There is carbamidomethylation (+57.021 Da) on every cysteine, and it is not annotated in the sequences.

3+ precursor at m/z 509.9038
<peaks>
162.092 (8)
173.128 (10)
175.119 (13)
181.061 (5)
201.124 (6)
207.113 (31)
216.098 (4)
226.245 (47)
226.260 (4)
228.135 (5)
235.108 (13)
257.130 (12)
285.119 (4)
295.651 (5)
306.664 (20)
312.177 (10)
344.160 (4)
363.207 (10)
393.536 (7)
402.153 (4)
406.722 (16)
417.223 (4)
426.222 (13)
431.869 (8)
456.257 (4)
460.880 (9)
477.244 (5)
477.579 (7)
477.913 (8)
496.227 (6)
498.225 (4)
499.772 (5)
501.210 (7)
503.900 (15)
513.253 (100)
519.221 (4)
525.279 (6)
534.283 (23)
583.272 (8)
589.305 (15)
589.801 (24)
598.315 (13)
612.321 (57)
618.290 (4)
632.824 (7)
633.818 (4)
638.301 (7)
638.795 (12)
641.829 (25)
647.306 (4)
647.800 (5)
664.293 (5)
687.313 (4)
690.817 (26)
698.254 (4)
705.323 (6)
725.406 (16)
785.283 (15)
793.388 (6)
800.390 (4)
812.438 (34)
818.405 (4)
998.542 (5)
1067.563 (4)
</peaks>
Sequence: FSQS[+79.9663]SVSLVSNHR
Confidence: secure, 98%
Modifications: phosphorylation on S4 | Theoretical neutral mass: 1526.6879 Da | Cleavages seen: 12 of 12 | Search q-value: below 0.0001 | Observed mass: 1526.690 Da | Stretches of unproven order: none
Fragment annotation:
173.128	SL-28 internal
175.119	y1
201.124	SL internal
207.113	a2
216.098	SQ internal
235.108	b2
257.130	y4^2
306.664	y5^2
312.177	y2
363.207	y6^2
406.722	y7^2
426.222	y3
431.869	y11^3
456.257	y8^2
460.880	y12^3
477.244	precursor-98^3
477.579	precursor-98^3 iso1
477.913	precursor-98^3 iso2
496.227	y4-17
499.772	y9^2
503.900	precursor-18^3
513.253	y4
519.221	b5-98
534.283	y10-98^2
583.272	y10^2
598.315	y11-98^2
612.321	y5
618.290	b6-98
638.301	y11-18^2
641.829	y12-98^2
647.306	y11^2
690.817	y12^2
698.254	b6-18
705.323	b7-98
725.406	y6
785.283	b7-18
812.438	y7
818.405	b8-98
998.542	y9
1067.563	y10-98

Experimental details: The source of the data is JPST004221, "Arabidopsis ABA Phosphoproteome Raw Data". The material is from Arabidopsis thaliana. Recorded for this sample: strain: Col-0; genotype: wild type; material: root; treatment: abscisic acid (ABA); dose: 50 µM; time: 0 min; extract: phosphopeptide enrichment (HAMMOC). Protease: trypsin. Which instrument and fragmentation? Q Exactive and HCD.